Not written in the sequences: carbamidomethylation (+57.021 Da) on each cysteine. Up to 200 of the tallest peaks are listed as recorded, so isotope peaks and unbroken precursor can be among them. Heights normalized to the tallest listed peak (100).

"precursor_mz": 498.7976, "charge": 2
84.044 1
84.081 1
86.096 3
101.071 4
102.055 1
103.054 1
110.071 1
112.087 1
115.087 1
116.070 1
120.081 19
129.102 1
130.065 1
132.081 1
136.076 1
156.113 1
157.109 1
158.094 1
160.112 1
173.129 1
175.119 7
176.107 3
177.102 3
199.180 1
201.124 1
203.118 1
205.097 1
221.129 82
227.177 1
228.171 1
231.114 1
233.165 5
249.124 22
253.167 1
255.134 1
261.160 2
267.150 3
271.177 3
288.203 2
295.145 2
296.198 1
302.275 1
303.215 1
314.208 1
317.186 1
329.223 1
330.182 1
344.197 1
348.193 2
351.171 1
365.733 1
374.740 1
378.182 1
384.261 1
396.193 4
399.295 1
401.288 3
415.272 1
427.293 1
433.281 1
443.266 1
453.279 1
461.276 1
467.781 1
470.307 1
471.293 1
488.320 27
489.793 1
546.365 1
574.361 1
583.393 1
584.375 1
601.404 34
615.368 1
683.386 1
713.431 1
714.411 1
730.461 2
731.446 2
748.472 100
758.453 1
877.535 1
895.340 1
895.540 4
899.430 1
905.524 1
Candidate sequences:
1) TFFLSLLR - 99%
Mods: none
Formula: C49H77N11O11
Mass error: +0.2 ppm
Cleavages seen: 7 of 7
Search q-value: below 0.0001
Protein's organism: Toxoplasma gondii
Observed mass: 995.581 Da
Residues whose order the peaks leave open: none
Peak identities: 175.119 y1 | 288.203 y2 | 401.288 y3 | 488.320 y4 | 601.404 y5 | 748.472 y6 | 374.740 y6^2+ | 895.540 y7 | 249.124 b2 | 396.193 b3 | 157.109 y1-18 | 158.094 y1-17 | 271.177 y2-17 | 384.261 y3-17 | 470.307 y4-18 | 471.293 y4-17 | 583.393 y5-18 | 584.375 y5-17 | 730.461 y6-18 | 731.446 y6-17 | 365.733 y6-18^2+ | 877.535 y7-18 | 231.114 b2-18 | 378.182 b3-18 | 221.129 a2 | 489.793 parent-18^2+ | 173.129 LS-28 internal | 199.180 LL-28 internal | 201.124 LS internal | 227.177 LL internal | 233.165 FL-28 internal | 261.160 FL internal | 267.150 FF-28 internal | 295.145 FF internal | 296.198 LSL-18 internal | 314.208 LSL internal | 330.182 FLS-18 internal | 348.193 FLS internal | 427.293 LSLL internal | 461.276 FLSL internal | 86.096 L/I immonium | 112.087 R-17 immonium | 120.081 F immonium

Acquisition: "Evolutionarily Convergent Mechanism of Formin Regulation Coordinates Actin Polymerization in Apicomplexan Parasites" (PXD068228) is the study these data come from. Taxon: Toxoplasma gondii ME49. Conditions of this sample: strain: ME49; extract: in-gel tryptic digest. The enzyme used for digestion was trypsin. Spectrometer: Orbitrap Eclipse.